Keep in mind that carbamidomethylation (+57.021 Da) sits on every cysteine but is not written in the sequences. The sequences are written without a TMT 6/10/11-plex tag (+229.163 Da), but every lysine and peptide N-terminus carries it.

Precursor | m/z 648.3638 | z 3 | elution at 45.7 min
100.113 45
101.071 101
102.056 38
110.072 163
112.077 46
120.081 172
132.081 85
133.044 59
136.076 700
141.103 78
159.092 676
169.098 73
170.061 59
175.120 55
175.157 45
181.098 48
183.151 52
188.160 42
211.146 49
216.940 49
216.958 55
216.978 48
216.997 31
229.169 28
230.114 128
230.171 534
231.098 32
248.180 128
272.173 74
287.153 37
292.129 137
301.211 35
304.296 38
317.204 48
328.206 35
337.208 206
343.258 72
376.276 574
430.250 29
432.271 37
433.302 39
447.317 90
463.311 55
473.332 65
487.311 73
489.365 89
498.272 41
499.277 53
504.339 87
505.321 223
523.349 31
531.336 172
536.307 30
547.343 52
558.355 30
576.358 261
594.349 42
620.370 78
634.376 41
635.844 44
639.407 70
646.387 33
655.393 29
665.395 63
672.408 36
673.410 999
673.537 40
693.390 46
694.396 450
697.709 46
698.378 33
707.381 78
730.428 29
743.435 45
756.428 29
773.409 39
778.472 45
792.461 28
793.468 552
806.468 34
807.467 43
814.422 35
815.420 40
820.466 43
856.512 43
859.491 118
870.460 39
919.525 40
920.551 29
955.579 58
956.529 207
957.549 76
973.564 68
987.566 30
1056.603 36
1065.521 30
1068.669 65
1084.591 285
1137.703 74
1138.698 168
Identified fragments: Q immonium 101.07 | E immonium 102.06 | Y immonium 136.08 | int. PA-CO 141.10 | W immonium 159.09 | int. PA 169.10 | intact tag 230.17 | int. YQ 292.13 | y4-H2O++ 328.21 | y4++ 337.21 | y1 376.28 | y5++ 430.25 | b2 432.27 | y2-H2O 487.31 | y2 505.32 | b3 531.34 | y3-H2O 558.36 | y3 576.36 | y4-H2O 655.39 | y4 673.41 | b4 694.40 | b5 793.47 | y5 859.49 | b6 956.53 | a7 1056.60 | b7 1084.59
Best match: TTVYVYQWPAEK
Assignment confidence: 99%
PTMs: only the fixed ones | Formula: C87[13C]8H141N17[15N]2O24 | Protein: Ectonucleoside triphosphate diphosphohydrolase 3 (Entpd3, A0A0G2K5S7) | Protein positions: 72-83 | Species: Rattus norvegicus | Precursor neutral mass: 1942.070 Da | Residues whose order the peaks leave open: T1-T2

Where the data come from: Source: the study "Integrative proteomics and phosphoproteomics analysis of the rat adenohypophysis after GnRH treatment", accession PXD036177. Species sampled: Rattus norvegicus. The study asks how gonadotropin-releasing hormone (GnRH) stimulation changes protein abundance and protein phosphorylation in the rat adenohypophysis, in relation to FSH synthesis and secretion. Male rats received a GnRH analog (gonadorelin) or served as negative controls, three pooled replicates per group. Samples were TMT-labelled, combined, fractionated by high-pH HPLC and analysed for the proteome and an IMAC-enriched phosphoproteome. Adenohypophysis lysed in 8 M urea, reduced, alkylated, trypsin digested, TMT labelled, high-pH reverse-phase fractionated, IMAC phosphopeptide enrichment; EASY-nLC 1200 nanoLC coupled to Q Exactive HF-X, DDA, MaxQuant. Recorded for this sample: material: adenohypophysis; multiplexed conditions: negative control and GnRH (gonadorelin) treated. Digestion: trypsin. Peptides were fragmented with HCD.